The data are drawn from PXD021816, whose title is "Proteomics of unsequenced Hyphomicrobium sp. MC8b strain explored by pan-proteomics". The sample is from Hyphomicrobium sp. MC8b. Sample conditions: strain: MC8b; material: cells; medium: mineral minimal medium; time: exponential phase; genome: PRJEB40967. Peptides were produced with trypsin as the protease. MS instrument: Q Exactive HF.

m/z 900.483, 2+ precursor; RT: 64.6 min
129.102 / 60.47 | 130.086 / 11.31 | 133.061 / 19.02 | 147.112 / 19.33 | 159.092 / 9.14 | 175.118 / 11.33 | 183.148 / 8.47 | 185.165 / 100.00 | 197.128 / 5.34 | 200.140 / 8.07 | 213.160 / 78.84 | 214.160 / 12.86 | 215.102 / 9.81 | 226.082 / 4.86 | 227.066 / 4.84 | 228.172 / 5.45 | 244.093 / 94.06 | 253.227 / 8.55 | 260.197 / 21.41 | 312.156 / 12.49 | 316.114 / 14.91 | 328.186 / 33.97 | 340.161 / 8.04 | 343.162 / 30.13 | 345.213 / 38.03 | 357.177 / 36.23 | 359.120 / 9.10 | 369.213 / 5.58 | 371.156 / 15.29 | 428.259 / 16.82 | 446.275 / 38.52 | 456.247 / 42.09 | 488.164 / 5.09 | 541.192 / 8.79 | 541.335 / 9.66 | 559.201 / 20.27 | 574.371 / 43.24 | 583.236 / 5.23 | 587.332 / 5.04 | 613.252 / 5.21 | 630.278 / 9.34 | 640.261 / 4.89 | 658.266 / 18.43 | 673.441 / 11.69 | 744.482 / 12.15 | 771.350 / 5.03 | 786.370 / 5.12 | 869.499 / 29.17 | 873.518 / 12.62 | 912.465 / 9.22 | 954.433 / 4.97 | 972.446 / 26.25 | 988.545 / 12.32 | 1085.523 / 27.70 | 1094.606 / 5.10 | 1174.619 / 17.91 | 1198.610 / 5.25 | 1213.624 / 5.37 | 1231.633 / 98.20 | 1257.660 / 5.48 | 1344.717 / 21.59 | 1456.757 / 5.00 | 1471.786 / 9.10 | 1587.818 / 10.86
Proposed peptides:
1) LVDQIGGEDEAVKWLK [firm]
Modified residues: none
Monoisotopic mass: 1798.9465 Da
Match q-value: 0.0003
Protein: Signal peptide peptidase SppA, 36K type (HYPDE_34598, N0BDN1)
Location: 249-264
Ion assignments:
129.102 / 60.47 <y1-H2O> | 130.086 / 11.31 <y1-NH3> | 133.061 / 19.02 <?> | 147.112 / 19.33 <y1> | 159.092 / 9.14 <Imm-W> | 175.118 / 11.33 <?> | 183.148 / 8.47 <?> | 185.165 / 100.00 <a2> | 197.128 / 5.34 <?> | 200.140 / 8.07 <?> | 213.160 / 78.84 <b2> | 214.160 / 12.86 <?> | 215.102 / 9.81 <int(VD)> | 226.082 / 4.86 <?> | 227.066 / 4.84 <?> | 228.172 / 5.45 <int(VK)> | 244.093 / 94.06 <int(DQ)> | 253.227 / 8.55 <?> | 260.197 / 21.41 <y2> | 312.156 / 12.49 <?> | 316.114 / 14.91 <int(DEA)> | 328.186 / 33.97 <b3> | 340.161 / 8.04 <?> | 343.162 / 30.13 <int(VDQ)> | 345.213 / 38.03 <?> | 357.177 / 36.23 <int(DQI)> | 359.120 / 9.10 <int(GGED)> | 369.213 / 5.58 <?> | 371.156 / 15.29 <?> | 428.259 / 16.82 <?> | 446.275 / 38.52 <y3> | 456.247 / 42.09 <b4> | 488.164 / 5.09 <?> | 541.192 / 8.79 <?> | 541.335 / 9.66 <?> | 559.201 / 20.27 <?> | 574.371 / 43.24 <y4> | 583.236 / 5.23 <?> | 587.332 / 5.04 <?> | 613.252 / 5.21 <?> | 630.278 / 9.34 <?> | 640.261 / 4.89 <?> | 658.266 / 18.43 <?> | 673.441 / 11.69 <y5> | 744.482 / 12.15 <y6> | 771.350 / 5.03 <?> | 786.370 / 5.12 <?> | 869.499 / 29.17 <?> | 873.518 / 12.62 <y7> | 912.465 / 9.22 <?> | 954.433 / 4.97 <?> | 972.446 / 26.25 <?> | 988.545 / 12.32 <y8> | 1085.523 / 27.70 <?> | 1094.606 / 5.10 <?> | 1174.619 / 17.91 <y10> | 1198.610 / 5.25 <?> | 1213.624 / 5.37 <y11-H2O> | 1231.633 / 98.20 <y11> | 1257.660 / 5.48 <?> | 1344.717 / 21.59 <y12> | 1456.757 / 5.00 <?> | 1471.786 / 9.10 <?> | 1587.818 / 10.86 <y14>